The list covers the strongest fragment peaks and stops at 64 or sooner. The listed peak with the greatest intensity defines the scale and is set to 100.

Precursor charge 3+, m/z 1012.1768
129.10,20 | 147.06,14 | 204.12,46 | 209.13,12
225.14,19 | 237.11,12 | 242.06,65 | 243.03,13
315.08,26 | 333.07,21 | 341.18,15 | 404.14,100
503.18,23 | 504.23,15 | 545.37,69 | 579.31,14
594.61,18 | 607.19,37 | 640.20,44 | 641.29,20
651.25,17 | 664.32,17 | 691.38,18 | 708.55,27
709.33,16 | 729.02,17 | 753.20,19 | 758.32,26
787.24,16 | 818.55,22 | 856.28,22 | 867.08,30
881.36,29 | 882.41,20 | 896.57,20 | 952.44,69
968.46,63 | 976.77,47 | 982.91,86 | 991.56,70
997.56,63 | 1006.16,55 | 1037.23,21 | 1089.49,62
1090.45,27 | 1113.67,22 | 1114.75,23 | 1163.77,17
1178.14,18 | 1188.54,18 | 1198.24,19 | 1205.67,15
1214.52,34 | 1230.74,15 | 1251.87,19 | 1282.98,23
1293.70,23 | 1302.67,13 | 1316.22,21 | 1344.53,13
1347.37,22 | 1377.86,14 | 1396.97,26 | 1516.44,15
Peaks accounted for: y1 (147.06), y2 (204.12), y3 (333.07), y4 (404.14), y5 (503.18), y6 (640.20), y7 (753.20), y8 (881.36), y9 (952.44), y10 (1089.49), y10 2+ (545.37), y11 (1188.54), y12 2+ (651.25), y14 2+ (758.32), y20 2+ (1114.75), y22 2+ (1214.52), y23 2+ (1282.98), y24 2+ (1347.37), y25 2+ (1396.97), b2 (242.06), b3 (341.18), b5 (607.19), b15 2+ (867.08), b21 2+ (1198.24), b23 2+ (1316.22), y1-H2O (129.10), y3-H2O (315.08), y22-H2O 2+ (1205.67), p-H2O 3+ (1006.16), y6 isotope (641.29), y8 isotope (882.41), y10 isotope (1090.45)
Rank 1: LQVEHTVTEEITDVDLVHAQIHVAEGK with an aluminium ion in place of three protons (+23.958 Da) (unlocalised) (prob. 90%)
Precursor neutral mass: 3033.509 Da

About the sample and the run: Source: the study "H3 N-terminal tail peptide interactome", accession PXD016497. The sample was prepared from Xenopus laevis. Experimental condition: material: egg extract; extract: biotinylated H3.3 N-terminal tail peptide pull-down, streptavidin beads. Digestion protease: trypsin. For these measurements the instrument was Orbitrap Fusion and fragmentation was done by HCD. Fragment masses are of low resolution, good to about 0.5 m/z.